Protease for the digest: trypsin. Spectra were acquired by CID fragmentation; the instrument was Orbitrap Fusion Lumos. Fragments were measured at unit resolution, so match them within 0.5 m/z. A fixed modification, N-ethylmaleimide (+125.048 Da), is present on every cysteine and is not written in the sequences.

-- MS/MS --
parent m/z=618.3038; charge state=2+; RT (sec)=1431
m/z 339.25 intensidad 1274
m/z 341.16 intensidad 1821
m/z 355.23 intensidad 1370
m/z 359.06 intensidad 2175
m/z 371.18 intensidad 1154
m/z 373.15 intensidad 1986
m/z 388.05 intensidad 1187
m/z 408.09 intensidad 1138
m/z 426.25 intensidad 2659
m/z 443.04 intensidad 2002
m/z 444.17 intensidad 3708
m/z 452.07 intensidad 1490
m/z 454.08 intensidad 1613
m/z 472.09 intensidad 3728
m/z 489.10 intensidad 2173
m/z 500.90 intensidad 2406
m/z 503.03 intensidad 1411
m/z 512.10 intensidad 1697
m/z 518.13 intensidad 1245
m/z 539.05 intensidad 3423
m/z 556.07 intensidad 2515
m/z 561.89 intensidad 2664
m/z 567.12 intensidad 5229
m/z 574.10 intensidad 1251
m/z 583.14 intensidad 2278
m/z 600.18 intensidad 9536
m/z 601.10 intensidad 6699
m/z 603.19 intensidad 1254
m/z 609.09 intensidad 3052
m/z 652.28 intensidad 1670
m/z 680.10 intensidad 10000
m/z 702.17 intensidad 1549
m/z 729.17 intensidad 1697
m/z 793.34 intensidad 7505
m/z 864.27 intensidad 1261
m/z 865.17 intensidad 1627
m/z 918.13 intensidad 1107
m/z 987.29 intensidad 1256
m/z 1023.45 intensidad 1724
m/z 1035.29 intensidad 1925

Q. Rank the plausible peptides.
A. AEGNAIIDNYR, 99%

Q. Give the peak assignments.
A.
680.10 → y5+
793.34 → y6+
567.12 → y4+
539.05 → b6-NH3+
609.09 → prec-H2O++
556.07 → b6+
443.04 → b5+
1035.29 → y9+
652.28 → b7-NH3+
452.07 → y3+
864.27 → y7+
518.13 → y9++

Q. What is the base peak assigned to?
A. m/z 680.10 is y5+: the last 5 residues (IDNYR), charge 1+.